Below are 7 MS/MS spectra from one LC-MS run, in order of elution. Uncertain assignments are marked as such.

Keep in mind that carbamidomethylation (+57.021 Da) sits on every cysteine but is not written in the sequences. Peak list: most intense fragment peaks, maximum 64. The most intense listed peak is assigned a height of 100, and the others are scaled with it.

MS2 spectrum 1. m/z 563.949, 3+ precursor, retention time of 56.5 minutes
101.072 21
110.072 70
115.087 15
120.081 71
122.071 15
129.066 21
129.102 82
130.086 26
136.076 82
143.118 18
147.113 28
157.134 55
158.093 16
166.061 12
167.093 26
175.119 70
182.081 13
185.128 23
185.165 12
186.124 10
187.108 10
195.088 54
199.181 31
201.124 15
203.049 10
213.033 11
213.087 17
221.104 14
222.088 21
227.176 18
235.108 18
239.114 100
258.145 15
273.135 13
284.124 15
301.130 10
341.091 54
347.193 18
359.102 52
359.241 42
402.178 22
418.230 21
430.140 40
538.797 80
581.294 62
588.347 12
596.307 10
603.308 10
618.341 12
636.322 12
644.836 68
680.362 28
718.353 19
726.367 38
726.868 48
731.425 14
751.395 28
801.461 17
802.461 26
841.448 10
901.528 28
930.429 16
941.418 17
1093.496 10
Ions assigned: 175.119 -> y_1, 359.241 -> y_3, 603.308 -> y_5, 538.797 -> y_9++, 596.307 -> y_10++, 644.836 -> y_11++, 726.367 -> y_12++, 239.114 -> b_2, 402.178 -> b_3, 158.093 -> y_1-NH3, 841.448 -> y_7-NH3, 636.322 -> y_11-NH3++, 221.104 -> b_2-H2O, 284.124 -> internal PDA, 110.072 -> immonium H, 120.081 -> immonium F, 136.076 -> immonium Y, 726.868 -> y_12++ isotope
Hits:
- THYPDAFVREDLAR (almost certain, 99%)

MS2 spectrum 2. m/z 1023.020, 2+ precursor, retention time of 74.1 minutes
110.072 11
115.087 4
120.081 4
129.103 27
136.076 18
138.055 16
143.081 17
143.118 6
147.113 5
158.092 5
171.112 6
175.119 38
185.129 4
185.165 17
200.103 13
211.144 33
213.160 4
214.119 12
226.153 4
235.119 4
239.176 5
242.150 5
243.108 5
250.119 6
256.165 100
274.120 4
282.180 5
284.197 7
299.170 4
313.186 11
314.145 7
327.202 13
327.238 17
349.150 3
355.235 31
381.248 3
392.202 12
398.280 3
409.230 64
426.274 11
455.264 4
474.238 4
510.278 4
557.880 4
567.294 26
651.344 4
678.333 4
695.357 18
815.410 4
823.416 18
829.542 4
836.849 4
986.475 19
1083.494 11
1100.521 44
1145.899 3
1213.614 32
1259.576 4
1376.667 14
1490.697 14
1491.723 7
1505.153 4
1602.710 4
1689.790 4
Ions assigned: 175.119 -> y_1, 409.230 -> y_3, 510.278 -> y_4, 567.294 -> y_5, 695.357 -> y_6, 823.416 -> y_7, 986.475 -> y_8, 1100.521 -> y_9, 1213.614 -> y_10, 1376.667 -> y_11, 1490.697 -> y_12, 1689.790 -> y_14, 143.081 -> b_2, 256.165 -> b_3, 355.235 -> b_4, 426.274 -> b_5, 158.092 -> y_1-NH3, 392.202 -> y_3-NH3, 678.333 -> y_6-NH3, 1083.494 -> y_9-NH3, 651.344 -> b_7-NH3, 115.087 -> a_2, 327.238 -> a_4, 143.118 -> internal VA-CO, 171.112 -> internal VA, 185.129 -> internal AL, 185.165 -> internal LV-CO, 200.103 -> internal AQ, 213.160 -> internal LV, 235.119 -> internal PH, 243.108 -> internal QN, 284.197 -> internal ALV, 299.170 -> internal VAQ, 314.145 -> internal AQN, 110.072 -> immonium H, 136.076 -> immonium Y
Hits:
- AALVAQNYINYQQGTPHR via the M+1 peak (highly likely, 90%)

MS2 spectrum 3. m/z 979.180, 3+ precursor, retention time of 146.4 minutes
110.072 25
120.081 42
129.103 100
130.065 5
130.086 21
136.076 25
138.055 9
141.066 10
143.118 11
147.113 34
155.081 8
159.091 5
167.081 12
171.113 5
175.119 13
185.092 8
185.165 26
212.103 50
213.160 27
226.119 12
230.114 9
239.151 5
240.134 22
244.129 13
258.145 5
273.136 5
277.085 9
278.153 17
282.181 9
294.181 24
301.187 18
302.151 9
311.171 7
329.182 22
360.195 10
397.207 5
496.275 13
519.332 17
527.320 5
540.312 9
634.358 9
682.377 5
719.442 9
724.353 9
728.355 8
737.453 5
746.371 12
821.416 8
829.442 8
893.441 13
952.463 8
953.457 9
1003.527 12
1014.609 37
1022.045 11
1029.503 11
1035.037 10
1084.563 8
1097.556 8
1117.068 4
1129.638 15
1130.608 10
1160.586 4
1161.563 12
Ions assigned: 147.113 -> y_1, 278.153 -> y_2, 519.332 -> y_4, 634.358 -> y_5, 1014.609 -> y_9, 1129.638 -> y_10, 1022.045 -> y_18++, 213.160 -> b_2, 360.195 -> b_3, 746.371 -> b_6, 893.441 -> b_7, 129.103 -> y_1-H2O, 130.086 -> y_1-NH3, 682.377 -> b_6-CH4SO, 728.355 -> b_6-H2O, 829.442 -> b_7-CH4SO, 1029.503 -> b_9-H2O, 952.463 -> b_16-H2O++, 185.165 -> a_2, 282.181 -> internal PLA, 302.151 -> internal FPG, 397.207 -> internal DPLA, 496.275 -> internal PLAVD, 120.081 -> immonium F
Hits:
- VLM(+15.99)EKEFPGFLENQKDPLAVDKIMK (highly likely, 90%)

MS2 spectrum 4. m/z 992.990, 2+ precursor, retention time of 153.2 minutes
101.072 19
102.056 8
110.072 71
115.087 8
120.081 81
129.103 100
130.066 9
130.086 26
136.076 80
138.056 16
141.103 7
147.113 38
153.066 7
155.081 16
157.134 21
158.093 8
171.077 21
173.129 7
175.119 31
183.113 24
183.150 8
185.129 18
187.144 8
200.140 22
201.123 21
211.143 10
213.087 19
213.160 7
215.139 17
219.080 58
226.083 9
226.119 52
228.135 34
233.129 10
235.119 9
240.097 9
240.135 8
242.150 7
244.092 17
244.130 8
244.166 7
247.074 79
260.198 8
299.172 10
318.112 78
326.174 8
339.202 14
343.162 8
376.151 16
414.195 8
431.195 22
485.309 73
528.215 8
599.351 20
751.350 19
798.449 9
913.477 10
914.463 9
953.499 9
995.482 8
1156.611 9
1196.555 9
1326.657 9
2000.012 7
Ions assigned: 147.113 -> y_1, 260.198 -> y_2, 485.309 -> y_4, 599.351 -> y_5, 798.449 -> y_7, 913.477 -> y_8, 1326.657 -> y_12, 247.074 -> b_2, 318.112 -> b_3, 431.195 -> b_4, 129.103 -> y_1-H2O, 130.086 -> y_1-NH3, 528.215 -> b_5-H2O, 219.080 -> a_2, 339.202 -> internal PQI, 414.195 -> internal IGNE, 101.072 -> immonium Q, 102.056 -> immonium E
Hits:
- DMALN(+0.98)IGNEIDAQNPQIK (more likely than not, 75%)
- DMALNIGNEIDAQNPQIK via the M+1 peak (less likely, 20%)
- DMALNIGN(+0.98)EIDAQNPQIK (less likely, 5%)

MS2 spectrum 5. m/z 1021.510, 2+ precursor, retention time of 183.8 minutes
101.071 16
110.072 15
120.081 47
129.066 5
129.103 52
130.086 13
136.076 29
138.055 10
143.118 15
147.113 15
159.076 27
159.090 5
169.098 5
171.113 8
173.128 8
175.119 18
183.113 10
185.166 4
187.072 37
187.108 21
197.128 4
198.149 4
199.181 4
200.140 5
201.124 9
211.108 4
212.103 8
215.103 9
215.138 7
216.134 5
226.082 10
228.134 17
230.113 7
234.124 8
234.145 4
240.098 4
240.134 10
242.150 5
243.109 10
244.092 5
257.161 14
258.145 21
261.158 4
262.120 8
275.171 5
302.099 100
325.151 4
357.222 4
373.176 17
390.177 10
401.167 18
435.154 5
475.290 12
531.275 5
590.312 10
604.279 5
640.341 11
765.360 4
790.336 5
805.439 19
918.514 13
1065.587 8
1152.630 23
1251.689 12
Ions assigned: 147.113 -> y_1, 275.171 -> y_2, 475.290 -> y_4, 590.312 -> y_5, 805.439 -> y_7, 918.514 -> y_8, 1065.587 -> y_9, 1152.630 -> y_10, 1251.689 -> y_11, 187.072 -> b_2, 302.099 -> b_3, 401.167 -> b_4, 129.103 -> y_1-H2O, 130.086 -> y_1-NH3, 257.161 -> y_2-H2O, 258.145 -> y_2-NH3, 159.076 -> a_2, 169.098 -> internal VS-H2O, 173.128 -> internal IS-CO, 183.113 -> internal IS-H2O, 187.108 -> internal VS, 201.124 -> internal IS, 215.103 -> internal DV, 216.134 -> internal SK, 234.124 -> internal NF-CO, 242.150 -> internal IQ, 244.092 -> internal Q(+0.98)N, 261.158 -> internal FI, 262.120 -> internal NF, 101.071 -> immonium Q, 120.081 -> immonium F
Hits:
- DADVQ(+0.98)NFVSFISKDSIQK (less likely, 35%)
- DADVQNFVSFISKDSIQK via the M+1 peak (less likely, 35%)
- DADVQN(+0.98)FVSFISKDSIQK (less likely, 25%)

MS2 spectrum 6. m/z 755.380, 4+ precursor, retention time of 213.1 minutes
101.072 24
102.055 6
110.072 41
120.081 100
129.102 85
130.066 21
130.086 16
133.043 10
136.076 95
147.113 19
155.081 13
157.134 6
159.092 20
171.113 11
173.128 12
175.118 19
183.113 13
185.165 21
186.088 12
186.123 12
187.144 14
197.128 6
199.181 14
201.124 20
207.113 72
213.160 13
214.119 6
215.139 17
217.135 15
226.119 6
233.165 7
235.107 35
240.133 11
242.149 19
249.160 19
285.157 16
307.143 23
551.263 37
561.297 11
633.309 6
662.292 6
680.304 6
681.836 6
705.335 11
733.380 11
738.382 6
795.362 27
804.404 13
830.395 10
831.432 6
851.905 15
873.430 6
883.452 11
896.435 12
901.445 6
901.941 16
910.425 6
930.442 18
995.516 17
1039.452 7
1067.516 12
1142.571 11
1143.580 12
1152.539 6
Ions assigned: 147.113 -> y_1, 307.143 -> y_2, 551.263 -> y_4, 680.304 -> y_5, 930.442 -> y_7, 1067.516 -> y_8, 795.362 -> y_13++, 851.905 -> y_14++, 901.445 -> y_15++, 235.107 -> b_2, 129.102 -> y_1-H2O, 130.086 -> y_1-NH3, 662.292 -> y_5-H2O, 207.113 -> a_2, 171.113 -> internal IG, 173.128 -> internal VT-CO, 183.113 -> internal VT-H2O, 185.165 -> internal IV-CO, 186.088 -> internal GQ, 187.144 -> internal TL-CO, 197.128 -> internal TL-H2O, 201.124 -> internal VT, 213.160 -> internal IV, 215.139 -> internal TL, 242.149 -> internal LQ, 101.072 -> immonium Q, 102.055 -> immonium E, 110.072 -> immonium H, 120.081 -> immonium F, 133.043 -> immonium C(cam), 136.076 -> immonium Y
Hits:
- SFLQEAN(+0.98)VTLIVIGQSSYHHIEPFCK (about even, 55%)
- SFLQ(+0.98)EANVTLIVIGQSSYHHIEPFCK (less likely, 30%)
- other (less likely, 15%)

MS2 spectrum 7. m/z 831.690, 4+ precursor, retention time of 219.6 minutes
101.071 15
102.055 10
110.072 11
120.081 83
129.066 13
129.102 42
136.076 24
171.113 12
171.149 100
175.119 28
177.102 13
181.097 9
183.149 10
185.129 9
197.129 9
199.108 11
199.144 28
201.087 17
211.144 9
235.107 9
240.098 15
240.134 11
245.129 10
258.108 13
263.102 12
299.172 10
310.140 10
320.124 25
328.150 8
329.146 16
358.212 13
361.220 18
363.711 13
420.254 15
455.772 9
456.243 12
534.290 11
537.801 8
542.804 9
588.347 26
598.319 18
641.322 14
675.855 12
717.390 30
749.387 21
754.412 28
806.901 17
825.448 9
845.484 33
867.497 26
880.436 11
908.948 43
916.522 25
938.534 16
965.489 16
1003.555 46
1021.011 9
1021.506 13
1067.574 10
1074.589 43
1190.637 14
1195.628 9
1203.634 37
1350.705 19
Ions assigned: 175.119 -> y_1, 361.220 -> y_3, 588.347 -> y_5, 717.390 -> y_6, 845.484 -> y_7, 916.522 -> y_8, 1003.555 -> y_9, 1074.589 -> y_10, 537.801 -> y_10++, 1203.634 -> y_11, 1350.705 -> y_12, 675.855 -> y_12++, 749.387 -> y_13++, 806.901 -> y_14++, 880.436 -> y_15++, 908.948 -> y_16++, 965.489 -> y_17++, 199.144 -> b_2, 1021.011 -> y_18-NH3++, 171.149 -> a_2, 171.113 -> internal LG, 181.097 -> internal PT-H2O, 185.129 -> internal LA, 197.129 -> internal VP, 199.108 -> internal PT, 201.087 -> internal AE, 235.107 -> internal FD-CO, 240.098 -> internal EQ-H2O, 258.108 -> internal EQ, 263.102 -> internal FD, 299.172 -> internal GQL, 310.140 -> internal PTE-H2O, 320.124 -> internal GFD, 328.150 -> internal PTE, 329.146 -> internal AEQ, 456.243 -> internal PTEK, 641.322 -> internal PTEKGQ, 101.071 -> immonium Q, 102.055 -> immonium E, 120.081 -> immonium F, 1021.506 -> y_18-NH3++ isotope
Hits:
- VVPTEKGQLLAEQLGFDFFEASAKENISVR via the M+1 peak (highly likely, 90%)

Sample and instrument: Source organism: Homo sapiens. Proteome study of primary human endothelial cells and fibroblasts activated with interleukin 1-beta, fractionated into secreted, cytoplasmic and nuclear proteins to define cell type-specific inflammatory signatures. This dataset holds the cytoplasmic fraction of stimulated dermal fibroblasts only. Cells stimulated with interleukin 1-beta, fractionated into cytoplasmic protein fraction, digested for bottom-up proteomics; data-dependent acquisition on a Q Exactive orbitrap, MaxQuant label-free quantification. The sample: material: primary fibroblasts; treatment: interleukin 1-beta; extract: cytoplasmic fraction; method: Q Exactive, data-dependent, label-free. Proteins were cut into peptides with trypsin. Acquired with HCD fragmentation.